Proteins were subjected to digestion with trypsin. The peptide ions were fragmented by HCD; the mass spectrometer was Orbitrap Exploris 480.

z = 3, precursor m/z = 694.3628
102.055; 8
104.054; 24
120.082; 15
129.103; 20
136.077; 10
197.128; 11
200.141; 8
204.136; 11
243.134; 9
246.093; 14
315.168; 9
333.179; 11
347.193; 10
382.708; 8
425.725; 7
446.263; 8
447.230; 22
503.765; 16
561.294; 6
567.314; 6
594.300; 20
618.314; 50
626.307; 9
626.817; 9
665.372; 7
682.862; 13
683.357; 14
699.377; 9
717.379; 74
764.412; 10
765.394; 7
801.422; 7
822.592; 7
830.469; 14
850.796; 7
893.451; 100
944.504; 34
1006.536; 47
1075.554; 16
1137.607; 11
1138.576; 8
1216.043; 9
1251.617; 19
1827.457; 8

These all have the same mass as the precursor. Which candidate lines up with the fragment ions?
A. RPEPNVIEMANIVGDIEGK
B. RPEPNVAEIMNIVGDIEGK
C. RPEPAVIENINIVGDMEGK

B fits best. Matching the b and y ions to the spectrum gives 14 for A, 21 for B and 6 for C.

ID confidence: very high
Assignments: 102.055 [Imm-E], 104.054 [Imm-M], 129.103 [y1-H2O+], 204.136 [y2+], 243.134 [EI internal], 246.093 [MN internal], 315.168 [y3-H2O+], 333.179 [y3+], 347.193 [b6++], 382.708 [b7++], 446.263 [y4+], 447.230 [b8++], 503.765 [b9++], 561.294 [y5+], 594.300 [b5+], 618.314 [y6+], 626.307 [b11++], 682.862 [b12++], 683.357 [b12++ isotope], 699.377 [y7-H2O+], 717.379 [y7+], 764.412 [b7+], 801.422 [y15++], 830.469 [y8+], 893.451 [b8+], 944.504 [y9+], 1006.536 [b9+], 1075.554 [y10+], 1251.617 [b11+]